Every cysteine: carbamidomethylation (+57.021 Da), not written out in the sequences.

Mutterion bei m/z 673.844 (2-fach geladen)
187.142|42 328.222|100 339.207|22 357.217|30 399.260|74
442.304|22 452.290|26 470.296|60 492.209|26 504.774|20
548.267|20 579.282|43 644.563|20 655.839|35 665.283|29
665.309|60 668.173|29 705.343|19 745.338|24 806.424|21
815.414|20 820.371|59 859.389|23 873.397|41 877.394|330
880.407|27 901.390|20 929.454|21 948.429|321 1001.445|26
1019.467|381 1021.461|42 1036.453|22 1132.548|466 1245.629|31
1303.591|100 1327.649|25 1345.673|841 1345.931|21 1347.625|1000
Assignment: TLLAAGDK[+86.0368]DGDGK
Est. probability: 0.75
Runners-up: TLLAAGDKDGDGK[+86.0368] 0.10
Same sequence; the site is what is uncertain.
Source protein: Parvalbumin alpha (Pvalb, P32848) | Residues: 85-97
Matched peaks (first sequence): 705.34: y6, 820.37: y7, 877.39: y8, 948.43: y9, 1019.47: y10, 1132.55: y11, 1245.63: y12, 328.22: b3, 399.26: b4, 470.30: b5, 859.39: y8-H2O, 1001.45: y10-H2O, 452.29: b5-H2O, 187.14: a2, 442.30: a5

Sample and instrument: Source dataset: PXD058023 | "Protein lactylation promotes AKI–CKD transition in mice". The sample is from Mus musculus. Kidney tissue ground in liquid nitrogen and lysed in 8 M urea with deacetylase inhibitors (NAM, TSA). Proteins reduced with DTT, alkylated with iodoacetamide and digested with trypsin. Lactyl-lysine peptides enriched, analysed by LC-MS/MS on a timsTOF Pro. Proteins were subjected to digestion with trypsin. Source instrument: timsTOF Pro. Charge deconvolution was applied to those fragments whose charge was readable.